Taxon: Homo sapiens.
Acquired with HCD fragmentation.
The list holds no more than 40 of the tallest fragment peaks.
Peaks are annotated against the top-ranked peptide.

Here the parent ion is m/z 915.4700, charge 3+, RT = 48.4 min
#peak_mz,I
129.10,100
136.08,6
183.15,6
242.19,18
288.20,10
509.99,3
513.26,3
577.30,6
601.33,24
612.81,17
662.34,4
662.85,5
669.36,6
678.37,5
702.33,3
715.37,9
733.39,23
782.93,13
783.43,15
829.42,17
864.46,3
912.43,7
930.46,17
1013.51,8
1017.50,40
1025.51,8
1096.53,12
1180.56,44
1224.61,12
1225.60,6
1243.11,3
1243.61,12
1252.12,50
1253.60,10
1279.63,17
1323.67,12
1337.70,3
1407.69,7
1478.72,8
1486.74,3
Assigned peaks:
y2: 288.20
y5: 601.33
y6: 715.37
y7: 829.42
y8: 930.46
y9: 1017.50
y10: 1180.56
y11: 1279.63
y12: 1407.69
y13: 1478.72
y22++: 1252.12
b2: 242.19
b10++: 577.30
b12: 1337.70
b12++: 669.36
b13++: 733.39
b14++: 782.93
b15++: 864.46
y22-H2O++: 1243.11
y22-NH3++: 1243.61
Y immonium: 136.08
b14++ 13C: 783.43
Proposed sequence: IKPLSNAYHELAQVYSTNNPSELR
Confidence in the match: secure
Modifications: none
Molecular formula: C121H190N34O39
Intensity explained: 61%
Backbone bonds with an ion: 12 of 23
Protein: COP9 signalosome complex subunit 3 (COPS3, Q9UNS2)
Position in protein: 253-276
Observed mass: 2743.388 Da
Residues whose order the peaks leave open: I1-K2, P3-E10, P20-E22, L23-R24